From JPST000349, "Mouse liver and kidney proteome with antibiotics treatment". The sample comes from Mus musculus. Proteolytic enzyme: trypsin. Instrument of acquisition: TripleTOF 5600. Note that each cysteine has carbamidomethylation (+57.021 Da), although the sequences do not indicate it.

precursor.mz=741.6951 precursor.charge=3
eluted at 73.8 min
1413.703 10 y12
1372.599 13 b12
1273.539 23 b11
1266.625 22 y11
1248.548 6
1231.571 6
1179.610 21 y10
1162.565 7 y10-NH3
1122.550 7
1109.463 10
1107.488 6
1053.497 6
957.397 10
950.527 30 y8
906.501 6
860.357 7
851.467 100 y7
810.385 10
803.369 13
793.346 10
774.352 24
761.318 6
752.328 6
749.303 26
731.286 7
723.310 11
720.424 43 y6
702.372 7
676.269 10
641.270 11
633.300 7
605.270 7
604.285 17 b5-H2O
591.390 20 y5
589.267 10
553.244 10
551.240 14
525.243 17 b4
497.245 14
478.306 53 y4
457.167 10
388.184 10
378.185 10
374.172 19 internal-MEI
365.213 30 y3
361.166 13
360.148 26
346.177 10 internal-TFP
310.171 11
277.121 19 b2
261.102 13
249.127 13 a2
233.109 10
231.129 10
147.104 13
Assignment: FETFPTSFSNDVMEIIFAK
Probability: 99%
Modifications: none
Chemical formula: C104H151N21O31S
Theoretical neutral mass: 2222.0606 Da
Matched intensity: 54%
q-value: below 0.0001
Precursor neutral mass: 2222.063 Da
Order not fixed by the main ion series: F1-E2, T3-F4, P5-S7, N10-D11, F17-K19